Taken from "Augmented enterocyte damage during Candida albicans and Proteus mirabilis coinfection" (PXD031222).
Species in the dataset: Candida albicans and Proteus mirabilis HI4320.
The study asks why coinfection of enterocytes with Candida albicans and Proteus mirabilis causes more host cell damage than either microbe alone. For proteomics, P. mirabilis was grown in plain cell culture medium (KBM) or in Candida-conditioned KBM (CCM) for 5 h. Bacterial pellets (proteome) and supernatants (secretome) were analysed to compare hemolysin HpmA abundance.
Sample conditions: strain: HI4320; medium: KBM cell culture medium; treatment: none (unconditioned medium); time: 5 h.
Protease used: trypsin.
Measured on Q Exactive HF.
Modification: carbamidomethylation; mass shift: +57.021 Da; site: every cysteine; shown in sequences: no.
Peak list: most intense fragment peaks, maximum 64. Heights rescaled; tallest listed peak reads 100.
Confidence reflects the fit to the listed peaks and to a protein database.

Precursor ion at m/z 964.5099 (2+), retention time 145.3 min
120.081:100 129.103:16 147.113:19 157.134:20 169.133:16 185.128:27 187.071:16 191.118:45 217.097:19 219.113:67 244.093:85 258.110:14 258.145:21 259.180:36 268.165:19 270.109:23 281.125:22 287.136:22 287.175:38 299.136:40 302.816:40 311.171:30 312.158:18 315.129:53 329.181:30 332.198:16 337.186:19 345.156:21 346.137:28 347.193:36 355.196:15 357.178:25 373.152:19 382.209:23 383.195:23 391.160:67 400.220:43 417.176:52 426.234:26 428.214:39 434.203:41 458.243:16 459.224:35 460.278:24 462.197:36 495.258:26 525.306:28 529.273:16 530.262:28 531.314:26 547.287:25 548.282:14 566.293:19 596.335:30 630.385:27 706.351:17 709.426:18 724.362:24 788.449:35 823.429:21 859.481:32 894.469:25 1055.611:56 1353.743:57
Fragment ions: Imm-F = 120.08; y1-H2O = 129.10; y1 = 147.11; a2 = 191.12; b2 = 219.11; internal-AGD = 244.09; y2-H2O = 258.15; internal-PVA = 268.17; internal-PSN-H2O = 281.13; internal-PSN = 299.14; internal-NPV = 311.17; internal-AGDA = 315.13; y3-H2O = 329.18; y3 = 347.19; internal-PVAS = 355.20; internal-GDAL = 357.18; b4-H2O = 373.15; internal-NPVA = 382.21; b4 = 391.16; internal-PVASA = 426.23; a5 = 434.20; y4 = 460.28; b5 = 462.20; internal-PSNPV = 495.26; internal-PVASAV = 525.31; y5 = 531.31; internal-PSNPVA = 566.29; y6 = 630.39; y8 = 788.45; y9 = 859.48; y11 = 1055.61; y14 = 1353.74
Candidate: FAGDALPSNPVASAVAIAEK
Conf.: near certain, 99%
Competing matches: none close
Molecular formula: C86H138N22O28
Monoisotopic mass: 1927.0051 Da
Precursor mass error: +0.1 ppm
Bonds covered: 12 of 19
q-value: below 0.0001
Order not shown by the fragments: F1-A2, G3-D4, P7-N9, P10-V11, S13-A14, A18-E19